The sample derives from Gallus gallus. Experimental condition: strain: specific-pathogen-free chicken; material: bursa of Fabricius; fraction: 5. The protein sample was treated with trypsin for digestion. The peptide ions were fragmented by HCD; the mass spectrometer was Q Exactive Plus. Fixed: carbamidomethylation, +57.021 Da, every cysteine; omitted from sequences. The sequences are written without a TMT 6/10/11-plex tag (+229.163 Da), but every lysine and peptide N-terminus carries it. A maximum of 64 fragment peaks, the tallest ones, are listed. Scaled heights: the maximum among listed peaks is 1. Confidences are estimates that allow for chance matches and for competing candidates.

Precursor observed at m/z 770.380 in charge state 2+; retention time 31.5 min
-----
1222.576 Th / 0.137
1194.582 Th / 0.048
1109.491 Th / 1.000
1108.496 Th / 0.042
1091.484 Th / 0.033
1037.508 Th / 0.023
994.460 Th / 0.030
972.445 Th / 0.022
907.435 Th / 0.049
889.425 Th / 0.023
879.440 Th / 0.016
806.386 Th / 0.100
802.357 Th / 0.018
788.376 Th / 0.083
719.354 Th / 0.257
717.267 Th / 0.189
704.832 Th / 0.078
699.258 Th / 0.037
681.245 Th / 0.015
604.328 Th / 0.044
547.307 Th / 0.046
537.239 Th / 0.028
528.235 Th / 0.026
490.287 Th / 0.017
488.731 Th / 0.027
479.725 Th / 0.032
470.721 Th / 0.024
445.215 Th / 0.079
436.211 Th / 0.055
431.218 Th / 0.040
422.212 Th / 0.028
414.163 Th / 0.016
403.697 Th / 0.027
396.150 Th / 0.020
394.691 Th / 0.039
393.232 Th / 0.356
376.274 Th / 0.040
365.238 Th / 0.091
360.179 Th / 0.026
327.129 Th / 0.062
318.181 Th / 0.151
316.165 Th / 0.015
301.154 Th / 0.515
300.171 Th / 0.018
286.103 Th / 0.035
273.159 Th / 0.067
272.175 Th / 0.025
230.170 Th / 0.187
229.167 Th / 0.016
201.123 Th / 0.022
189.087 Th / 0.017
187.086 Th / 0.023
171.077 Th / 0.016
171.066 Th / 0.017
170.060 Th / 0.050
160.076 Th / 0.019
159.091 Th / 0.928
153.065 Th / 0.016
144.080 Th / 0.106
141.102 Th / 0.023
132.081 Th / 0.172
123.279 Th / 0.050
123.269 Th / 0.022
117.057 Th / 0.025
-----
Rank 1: YPGGDSTSDIWI (confidence 0.99)
Formula: C67[13C]4H103N14[15N]O23
Theoretical neutral mass: 1538.7456 Da
Matched intensity: 64%
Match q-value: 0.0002
Protein match: Methanethiol oxidase (SELENBP1, A0A8V1ABZ5)
Residues: 446-457
Observed mass: 1538.745 Da
Ion assignments: 159.091 imm(W); 171.077 internal ST-18; 189.087 internal ST; 230.170 intact tag; 300.171 y2-18; 318.181 y2; 327.129 internal PGGD; 365.238 a1; 393.232 b1; 414.163 internal PGGDS; 490.287 b2; 547.307 b3; 604.328 b4; 719.354 b5; 788.376 b6-18; 806.386 b6; 879.440 a7; 889.425 b7-18; 907.435 b7; 994.460 b8; 1091.484 b9-18; 1109.491 b9; 1194.582 a10; 1222.576 b10